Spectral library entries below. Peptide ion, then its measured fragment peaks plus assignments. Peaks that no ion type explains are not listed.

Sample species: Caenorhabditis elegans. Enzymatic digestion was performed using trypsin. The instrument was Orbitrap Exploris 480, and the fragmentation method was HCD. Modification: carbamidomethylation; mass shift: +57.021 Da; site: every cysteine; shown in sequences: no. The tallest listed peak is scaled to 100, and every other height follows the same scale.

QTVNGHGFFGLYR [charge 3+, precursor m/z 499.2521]
[120.08,77] (Imm-F)
[136.08,13] (Imm-Y)
[158.09,10] (y1-NH3)
[167.09,6] (GH-CO internal)
[175.12,100] (y1)
[195.09,15] (GH internal)
[212.10,14] (b2-H2O)
[309.13,9] (NGH internal)
[310.15,14] (b6-H2O++)
[321.15,8] (y2-NH3)
[338.18,11] (y2)
[338.66,35] (b7-H2O++)
[412.19,8] (b8-H2O++)
[451.26,9] (y3)
[482.23,13] (b5-H2O)
[493.25,40] (p-H2O+++)
[508.29,59] (y4)
[514.24,6] (b10-H2O++)
[527.26,8] (y9++)
[575.78,12] (y10-NH3++)
[584.28,31] (y10++)
[633.82,9] (y11++)
[634.33,12] (y11++ 13C)
[655.35,50] (y5)
[802.42,23] (y6)
[824.37,13] (b8-NH3)
[859.44,97] (y7)
Confidence: 99%

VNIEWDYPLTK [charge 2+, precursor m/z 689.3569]
[136.08,12] (Imm-Y)
[147.11,9] (y1)
[159.09,6] (Imm-W)
[197.09,15] (b2-NH3)
[214.12,100] (b2)
[248.16,16] (y2)
[327.20,15] (b3)
[458.30,43] (y4)
[621.36,26] (y5)
[736.38,15] (y6)
[922.47,36] (y7)
[1033.50,9] (y8-H2O)
[1051.52,38] (y8)
[1164.59,13] (y9)
[1165.58,15] (y9 13C)
Confidence: 99%

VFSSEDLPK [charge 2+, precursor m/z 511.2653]
[120.08,100] (Imm-F)
[129.10,9] (y1-H2O)
[130.09,4] (y1-NH3)
[147.11,8] (y1)
[219.15,37] (a2)
[226.15,3] (y2-H2O)
[244.16,25] (y2)
[247.14,9] (b2)
[357.25,4] (y3)
[419.14,5] (SSED internal)
[472.27,3] (y4)
[601.31,3] (y5)
[688.35,8] (y6)
[775.38,44] (y7)
[904.44,4] (y8-H2O)
[922.45,16] (y8)
Confidence: 99%